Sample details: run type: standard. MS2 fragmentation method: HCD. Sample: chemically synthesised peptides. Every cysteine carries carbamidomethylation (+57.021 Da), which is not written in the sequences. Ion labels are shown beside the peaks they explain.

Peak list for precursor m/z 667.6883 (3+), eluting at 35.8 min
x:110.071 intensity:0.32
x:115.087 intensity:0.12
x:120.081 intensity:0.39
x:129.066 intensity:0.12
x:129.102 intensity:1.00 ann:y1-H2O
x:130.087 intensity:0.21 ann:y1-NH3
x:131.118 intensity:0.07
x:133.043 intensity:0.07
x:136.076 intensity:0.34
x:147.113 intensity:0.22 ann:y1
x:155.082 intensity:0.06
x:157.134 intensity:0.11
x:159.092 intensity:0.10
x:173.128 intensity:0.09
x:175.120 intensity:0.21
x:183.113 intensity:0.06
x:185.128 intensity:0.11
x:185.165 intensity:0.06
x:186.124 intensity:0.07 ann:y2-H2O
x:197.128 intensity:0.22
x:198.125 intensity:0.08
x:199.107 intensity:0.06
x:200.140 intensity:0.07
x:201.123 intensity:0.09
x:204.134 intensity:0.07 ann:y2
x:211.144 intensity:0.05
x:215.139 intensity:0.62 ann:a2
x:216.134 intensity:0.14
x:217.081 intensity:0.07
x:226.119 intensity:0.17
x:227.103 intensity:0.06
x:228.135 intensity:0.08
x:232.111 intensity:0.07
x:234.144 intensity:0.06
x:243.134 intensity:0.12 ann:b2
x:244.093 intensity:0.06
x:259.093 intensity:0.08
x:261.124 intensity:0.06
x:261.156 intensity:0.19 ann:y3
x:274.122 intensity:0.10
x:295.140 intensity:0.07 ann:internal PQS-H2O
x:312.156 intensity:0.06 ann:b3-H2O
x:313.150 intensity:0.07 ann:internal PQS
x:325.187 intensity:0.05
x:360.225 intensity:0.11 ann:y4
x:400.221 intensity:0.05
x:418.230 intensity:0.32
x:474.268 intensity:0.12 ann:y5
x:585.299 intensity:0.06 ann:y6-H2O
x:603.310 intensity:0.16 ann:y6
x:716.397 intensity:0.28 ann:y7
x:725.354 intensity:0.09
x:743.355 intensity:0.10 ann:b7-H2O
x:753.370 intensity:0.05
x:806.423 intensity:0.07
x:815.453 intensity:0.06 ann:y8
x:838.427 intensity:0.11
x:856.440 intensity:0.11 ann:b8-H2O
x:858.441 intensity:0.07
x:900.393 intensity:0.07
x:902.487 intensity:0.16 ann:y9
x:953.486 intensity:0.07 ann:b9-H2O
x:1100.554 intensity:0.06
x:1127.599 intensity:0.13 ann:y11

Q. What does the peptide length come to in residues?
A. 19 residues in total.

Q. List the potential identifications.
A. EISESKSLPQSVIENVGGK
Certainty: near certain
Other possibilities: none

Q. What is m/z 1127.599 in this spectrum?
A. m/z 1127.599 is identified as y11, representing the last 11 residues (PQSVIENVGGK), charge 1+.

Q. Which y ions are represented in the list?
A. y1, y2, y3, y4, y5, y6, y7, y8, y9 and y11.

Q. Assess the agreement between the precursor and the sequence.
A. The calculated m/z comes out at 667.6881, for an error of +0.2 ppm.